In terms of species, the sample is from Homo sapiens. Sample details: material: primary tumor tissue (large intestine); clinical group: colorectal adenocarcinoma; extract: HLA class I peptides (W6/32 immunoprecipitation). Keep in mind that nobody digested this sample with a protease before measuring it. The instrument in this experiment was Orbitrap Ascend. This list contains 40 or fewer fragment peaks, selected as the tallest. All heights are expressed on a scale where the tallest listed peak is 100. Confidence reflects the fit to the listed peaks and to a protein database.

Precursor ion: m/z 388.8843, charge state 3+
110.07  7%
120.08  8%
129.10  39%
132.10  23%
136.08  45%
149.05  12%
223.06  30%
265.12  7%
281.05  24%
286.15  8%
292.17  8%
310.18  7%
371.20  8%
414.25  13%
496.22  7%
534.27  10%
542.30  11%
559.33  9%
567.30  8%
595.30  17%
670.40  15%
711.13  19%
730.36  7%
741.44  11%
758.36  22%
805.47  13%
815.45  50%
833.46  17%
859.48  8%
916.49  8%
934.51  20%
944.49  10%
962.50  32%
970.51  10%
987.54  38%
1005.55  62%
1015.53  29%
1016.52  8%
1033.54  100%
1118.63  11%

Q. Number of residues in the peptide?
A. 9 residues in total.

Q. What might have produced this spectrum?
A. REKQKYEAL - 99%

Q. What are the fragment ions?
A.
132.10,y1
136.08,imm Y
286.15,b2
292.17,internal KY
414.25,b3
542.30,b4
670.40,b5
805.47,a6
815.45,b6-H2O
833.46,b6
934.51,a7
944.49,b7-H2O
962.50,b7
1005.55,a8
1015.53,b8-H2O
1016.52,b8-NH3
1033.54,b8

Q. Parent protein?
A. Spliceosome-associated protein CWC27 homolog (CWC27, Q6UX04), residues 362 to 370.

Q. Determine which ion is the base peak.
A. m/z 1033.54 is labelled b8, which refers to the first 8 residues (REKQKYEA), charge 1+.

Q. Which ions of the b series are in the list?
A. b2, b3, b4, b5, b6, b7 and b8.